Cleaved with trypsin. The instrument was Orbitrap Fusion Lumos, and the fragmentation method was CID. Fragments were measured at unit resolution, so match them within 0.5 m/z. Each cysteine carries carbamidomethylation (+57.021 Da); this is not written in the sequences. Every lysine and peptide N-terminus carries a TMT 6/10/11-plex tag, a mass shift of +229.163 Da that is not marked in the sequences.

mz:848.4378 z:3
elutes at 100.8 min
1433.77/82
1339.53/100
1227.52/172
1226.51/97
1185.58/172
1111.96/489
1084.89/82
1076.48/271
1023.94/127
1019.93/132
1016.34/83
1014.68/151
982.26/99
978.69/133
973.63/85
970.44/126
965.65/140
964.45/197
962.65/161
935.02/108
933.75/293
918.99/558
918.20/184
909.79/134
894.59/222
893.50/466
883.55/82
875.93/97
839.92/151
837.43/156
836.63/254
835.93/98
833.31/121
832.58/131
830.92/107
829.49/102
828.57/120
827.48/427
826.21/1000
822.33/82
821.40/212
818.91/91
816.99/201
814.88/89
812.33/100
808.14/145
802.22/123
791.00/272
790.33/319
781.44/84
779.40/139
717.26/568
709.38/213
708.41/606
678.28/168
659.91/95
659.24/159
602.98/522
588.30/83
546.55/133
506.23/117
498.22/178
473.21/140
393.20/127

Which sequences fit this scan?
MHPLPGTQLLDM[Oxidation]AGGTGDIAFR
Assignment confidence: confident, 99%
Lower-ranked matches: n/a

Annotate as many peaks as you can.
  393.20 y3
  498.22 b2
  506.23 y4
  546.55 b8^2
  602.98 b9^2
  678.28 y6
  708.41 b4
  709.38 b4 isotope
  717.26 b11^2
  779.40 y7
  790.33 b12^2
  816.99 b13-H2O^2
  826.21 b13^2
  893.50 y9
  894.59 y9 isotope
  933.75 b16^2
  964.45 y10
  965.65 y10 isotope
  1019.93 b18^2
  1023.94 y20^2
  1076.48 b19^2
  1111.96 b20^2
  1185.58 b21^2
  1226.51 y12
  1339.53 y13